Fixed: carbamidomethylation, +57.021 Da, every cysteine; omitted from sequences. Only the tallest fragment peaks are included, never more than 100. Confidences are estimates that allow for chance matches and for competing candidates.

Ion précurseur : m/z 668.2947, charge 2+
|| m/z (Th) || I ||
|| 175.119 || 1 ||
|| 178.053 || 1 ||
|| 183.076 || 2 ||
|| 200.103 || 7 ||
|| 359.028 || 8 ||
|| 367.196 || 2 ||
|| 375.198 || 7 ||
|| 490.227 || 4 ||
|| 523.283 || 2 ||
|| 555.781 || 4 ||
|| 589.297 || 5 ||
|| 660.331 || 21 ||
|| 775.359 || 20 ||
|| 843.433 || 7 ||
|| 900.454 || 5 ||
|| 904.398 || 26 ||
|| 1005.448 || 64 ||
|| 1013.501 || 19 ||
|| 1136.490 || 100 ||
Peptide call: AQMTEDAVDAER, 0.99
Mods: none; Intensity explained: 84%; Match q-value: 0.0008; Protein match: Complement C3 (C3, P01024); Observed mass: 1334.575 Da; Residues whose order the peaks leave open: A1-Q2, A10-E11
Annotated peaks:
175.119,y1
183.076,b2-NH3
200.103,b2
375.198,y3
490.227,y4
589.297,y5
660.331,y6
775.359,y7
904.398,y8
1005.448,y9
1136.490,y10

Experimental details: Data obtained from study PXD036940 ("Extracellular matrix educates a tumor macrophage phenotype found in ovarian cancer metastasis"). The sample was obtained from Homo sapiens. Recorded for this sample: clinical group: ovarian cancer metastasis; extract: ECM enrichment, urea solubilization, trypsin digest. Proteolysis: trypsin. Recorded on Q Exactive.